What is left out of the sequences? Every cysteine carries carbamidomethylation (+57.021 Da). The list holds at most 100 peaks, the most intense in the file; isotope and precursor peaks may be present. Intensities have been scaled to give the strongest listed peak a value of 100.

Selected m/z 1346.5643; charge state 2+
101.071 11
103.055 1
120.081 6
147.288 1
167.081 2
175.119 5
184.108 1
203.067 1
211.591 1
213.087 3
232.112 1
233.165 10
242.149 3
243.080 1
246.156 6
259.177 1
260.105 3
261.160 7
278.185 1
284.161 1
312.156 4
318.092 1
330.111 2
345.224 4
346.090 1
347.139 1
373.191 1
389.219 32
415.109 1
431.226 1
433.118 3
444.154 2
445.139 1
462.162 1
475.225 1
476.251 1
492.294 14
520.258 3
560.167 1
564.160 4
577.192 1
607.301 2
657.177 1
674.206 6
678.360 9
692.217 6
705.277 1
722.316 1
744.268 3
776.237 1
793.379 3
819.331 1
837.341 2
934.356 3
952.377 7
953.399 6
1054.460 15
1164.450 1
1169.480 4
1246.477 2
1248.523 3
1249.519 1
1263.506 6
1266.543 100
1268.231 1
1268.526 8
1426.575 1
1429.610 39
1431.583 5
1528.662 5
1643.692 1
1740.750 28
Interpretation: FLQMSDDDPDVYPDTCDADFVAR (99%)
Modifications: only the fixed ones
Theoretical neutral mass: 2691.1105 Da
Cleavages seen: 20 of 22
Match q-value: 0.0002
Observed mass: 2691.114 Da
Order not shown by the fragments: F1-L2, A18-D19
Marked peaks: 101.071 -> imm Q, 120.081 -> imm F, 175.119 -> y1, 203.067 -> int(SD), 213.087 -> int(DP), 232.112 -> int(QM-CO), 233.165 -> a2, 242.149 -> int(LQ), 246.156 -> y2, 260.105 -> int(QM), 261.160 -> b2, 312.156 -> int(PDV), 318.092 -> int(SDD), 345.224 -> y3, 346.090 -> int(DDD), 347.139 -> int(QMS), 373.191 -> int(LQM), 389.219 -> b3, 433.118 -> int(SDDD), 462.162 -> int(QMSD), 492.294 -> y4, 520.258 -> b4, 607.301 -> b5, 678.360 -> y6, 705.277 -> b6-NH3, 722.316 -> b6, 793.379 -> y7, 819.331 -> b7-H2O, 837.341 -> b7, 934.356 -> b8-H2O, 952.377 -> b8, 953.399 -> y8, 1054.460 -> y9, 1164.450 -> b10, 1169.480 -> y10, 1246.477 -> b11-NH3, 1248.523 -> y11-H2O, 1249.519 -> y11-H2O isotope, 1263.506 -> b11, 1266.543 -> y11, 1426.575 -> b12, 1429.610 -> y12, 1528.662 -> y13, 1643.692 -> y14, 1740.750 -> y15

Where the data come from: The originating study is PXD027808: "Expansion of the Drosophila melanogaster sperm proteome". The sample is from Drosophila melanogaster. Proteolysis was carried out with trypsin. Measurements were performed with Q Exactive as the instrument.